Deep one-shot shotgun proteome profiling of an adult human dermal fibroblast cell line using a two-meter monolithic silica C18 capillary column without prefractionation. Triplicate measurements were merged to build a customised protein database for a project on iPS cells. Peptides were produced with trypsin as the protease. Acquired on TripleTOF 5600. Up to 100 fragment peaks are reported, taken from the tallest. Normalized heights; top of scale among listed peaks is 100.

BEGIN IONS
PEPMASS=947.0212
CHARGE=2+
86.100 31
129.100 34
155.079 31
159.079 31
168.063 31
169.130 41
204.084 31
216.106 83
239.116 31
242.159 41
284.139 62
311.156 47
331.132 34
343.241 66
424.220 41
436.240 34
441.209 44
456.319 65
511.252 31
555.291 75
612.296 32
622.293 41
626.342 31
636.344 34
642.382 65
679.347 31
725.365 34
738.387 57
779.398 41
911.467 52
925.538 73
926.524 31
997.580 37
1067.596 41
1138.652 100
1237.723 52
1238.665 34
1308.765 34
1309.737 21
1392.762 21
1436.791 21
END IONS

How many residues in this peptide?
A total of 17 residues.

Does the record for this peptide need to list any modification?
No, none to report.

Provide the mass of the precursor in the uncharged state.
1892.028 Da, obtained as 2 × (m/z − 1.00728).

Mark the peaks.
343.241 y3 | 456.319 y4 | 925.538 y7 | 1067.596 y9 | 1138.652 y10 | 1237.723 y11 | 1308.765 y12 | 1436.791 y13 | 738.387 b7-17 | 86.100 immonium L/I

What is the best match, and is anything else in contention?
TNIQQAVAAAPWWLPVK
Est. probability: 0.99

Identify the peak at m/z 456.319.
The m/z 456.319 peak is y4, meaning the last 4 residues (LPVK), charge 1+.